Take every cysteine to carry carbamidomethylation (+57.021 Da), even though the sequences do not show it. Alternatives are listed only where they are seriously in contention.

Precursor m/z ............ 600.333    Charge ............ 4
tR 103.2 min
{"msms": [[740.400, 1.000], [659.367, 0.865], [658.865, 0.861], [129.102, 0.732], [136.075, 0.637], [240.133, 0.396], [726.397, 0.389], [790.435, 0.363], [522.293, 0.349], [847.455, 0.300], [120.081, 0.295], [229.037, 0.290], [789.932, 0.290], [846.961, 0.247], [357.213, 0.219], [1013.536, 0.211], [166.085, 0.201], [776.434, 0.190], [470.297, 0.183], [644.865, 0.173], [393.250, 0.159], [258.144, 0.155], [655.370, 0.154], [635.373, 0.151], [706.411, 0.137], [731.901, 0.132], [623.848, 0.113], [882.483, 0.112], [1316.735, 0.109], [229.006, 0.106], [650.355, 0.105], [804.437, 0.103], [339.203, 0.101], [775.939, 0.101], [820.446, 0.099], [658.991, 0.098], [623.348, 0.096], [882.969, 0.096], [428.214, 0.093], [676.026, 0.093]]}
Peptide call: KYNLGLDLRTAAYVNAIEKVF - 0.99
Modifications: none
Theoretical neutral mass: 2397.3056 Da
Intensity explained: 75%
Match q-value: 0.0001
Fragment annotation: 166.085 -> y1, 393.250 -> y3, 522.293 -> y4, 635.373 -> y5, 706.411 -> y6, 820.446 -> y7, 804.437 -> b7, 623.348 -> b11++, 1316.735 -> b12, 658.865 -> b12++, 740.400 -> b13++, 789.932 -> b14++, 846.961 -> b15++, 882.483 -> b16++, 650.355 -> b12-NH3++, 731.901 -> b13-NH3++, 240.133 -> int. EK-H2O, 258.144 -> int. EK, 339.203 -> int. EKV-H2O, 357.213 -> int. EKV, 428.214 -> int. NAIE, 470.297 -> int. IEKV, 120.081 -> imm F, 136.075 -> imm Y, 623.848 -> b11++ iso1, 659.367 -> b12++ iso1, 790.435 -> b14++ iso1, 847.455 -> b15++ iso1

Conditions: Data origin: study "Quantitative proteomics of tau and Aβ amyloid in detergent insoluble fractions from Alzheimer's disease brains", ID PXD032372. The sample is from Homo sapiens. Recorded for this sample: material: frontal cortex; clinical group: Alzheimer's disease. The proteins underwent Lys-N digestion. MS2 spectra: HCD, acquired on Orbitrap Eclipse.